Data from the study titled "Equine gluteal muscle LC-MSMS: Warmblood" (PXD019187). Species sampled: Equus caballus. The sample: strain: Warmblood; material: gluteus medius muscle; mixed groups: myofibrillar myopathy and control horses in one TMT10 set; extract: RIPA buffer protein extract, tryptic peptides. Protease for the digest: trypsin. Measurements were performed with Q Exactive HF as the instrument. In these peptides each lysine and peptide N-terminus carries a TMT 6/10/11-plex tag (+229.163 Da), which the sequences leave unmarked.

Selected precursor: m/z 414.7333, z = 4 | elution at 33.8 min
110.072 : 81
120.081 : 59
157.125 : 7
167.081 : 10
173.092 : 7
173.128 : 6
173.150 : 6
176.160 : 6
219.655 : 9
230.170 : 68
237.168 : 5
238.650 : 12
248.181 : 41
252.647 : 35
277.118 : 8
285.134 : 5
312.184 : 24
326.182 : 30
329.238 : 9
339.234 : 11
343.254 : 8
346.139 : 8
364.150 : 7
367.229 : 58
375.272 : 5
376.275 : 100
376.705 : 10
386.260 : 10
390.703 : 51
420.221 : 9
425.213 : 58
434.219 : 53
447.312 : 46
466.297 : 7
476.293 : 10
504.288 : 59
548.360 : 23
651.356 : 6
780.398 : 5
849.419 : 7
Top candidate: HHFESLQTAK
Probability correct: 0.99
Next best: none found
Mods: only the fixed ones | Theoretical neutral mass: 1654.9197 Da | Cleavages seen: 8 of 9 | Source protein: Myc box-dependent-interacting protein 1 (BIN1, A0A3Q2KPL5) | Organism: Equus caballus | Order not fixed by the main ion series: L6-Q7
Annotated peaks:
mz,ion
376.28,y(1)
110.07,immonium H
230.17,tag ion
120.08,immonium F
504.29,b(2)
367.23,b(1)
425.21,b(5)-H2O 2+
434.22,b(5) 2+
390.70,b(4) 2+
447.31,y(2)
252.65,b(2) 2+
326.18,b(3) 2+
548.36,y(3)
339.23,a(1)
476.29,a(2)
277.12,int FE
346.14,int FES-H2O
364.15,int FES
173.09,int TA
849.42,b(5)-H2O
651.36,b(3)
780.40,b(4)
285.13,int HF